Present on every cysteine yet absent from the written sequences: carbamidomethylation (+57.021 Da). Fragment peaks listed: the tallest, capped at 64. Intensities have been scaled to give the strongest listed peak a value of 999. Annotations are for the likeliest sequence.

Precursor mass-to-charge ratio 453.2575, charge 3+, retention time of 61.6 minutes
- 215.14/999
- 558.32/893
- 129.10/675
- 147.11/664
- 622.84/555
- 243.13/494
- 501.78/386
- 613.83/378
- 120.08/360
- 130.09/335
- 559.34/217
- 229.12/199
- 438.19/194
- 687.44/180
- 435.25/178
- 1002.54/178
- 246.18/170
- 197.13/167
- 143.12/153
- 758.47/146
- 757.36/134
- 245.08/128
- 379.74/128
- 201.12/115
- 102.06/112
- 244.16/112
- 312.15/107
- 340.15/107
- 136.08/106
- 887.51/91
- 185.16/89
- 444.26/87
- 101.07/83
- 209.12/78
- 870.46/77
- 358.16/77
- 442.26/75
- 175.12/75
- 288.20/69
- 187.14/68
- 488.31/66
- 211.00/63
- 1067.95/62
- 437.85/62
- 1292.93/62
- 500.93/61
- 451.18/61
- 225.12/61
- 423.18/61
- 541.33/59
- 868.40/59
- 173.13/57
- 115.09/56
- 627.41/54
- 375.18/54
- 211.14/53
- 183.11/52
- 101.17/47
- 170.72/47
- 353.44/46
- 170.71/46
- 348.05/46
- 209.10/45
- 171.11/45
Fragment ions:
- a2, 215.14
- y10++, 558.32
- y1-H2O, 129.10
- y1, 147.11
- y11++, 622.84
- b2, 243.13
- y9++, 501.78
- y11-H2O++, 613.83
- y1-NH3, 130.09
- y5, 559.34
- internal-LD, 229.12
- y6, 687.44
- y8-H2O++, 435.25
- y9, 1002.54
- y2, 246.18
- y7, 758.47
- internal-DE, 245.08
- y7++, 379.74
- internal-LD-CO, 201.12
- imm. E, 102.06
- internal-ELD-H2O, 340.15
- y8, 887.51
- y8++, 444.26
- b8, 870.46
- internal-ELD, 358.16
- internal-KAEI, 442.26
- y4, 488.31
- b2-H2O, 225.12
- y5-H2O, 541.33
Peptide: LELDEAKAEIVK
Match confidence: confident
Formula: C60H104N14O21; Backbone bonds with an ion: 10 of 11; Residues the ladder does not order: E9-I10

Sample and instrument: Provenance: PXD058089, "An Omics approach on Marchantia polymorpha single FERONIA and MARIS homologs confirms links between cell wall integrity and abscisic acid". Sample origin: Marchantia polymorpha. The sample: run type: fraction series; material: thallus with rhizoids; pooled conditions: Tak-1, Tak-2, Mpfer-1, Mpmri-1; extract: strong cation exchange fractionation; fraction: SCX fraction 6. Digestion was done with trypsin. For these measurements the instrument was Q Exactive Plus and fragmentation was done by HCD.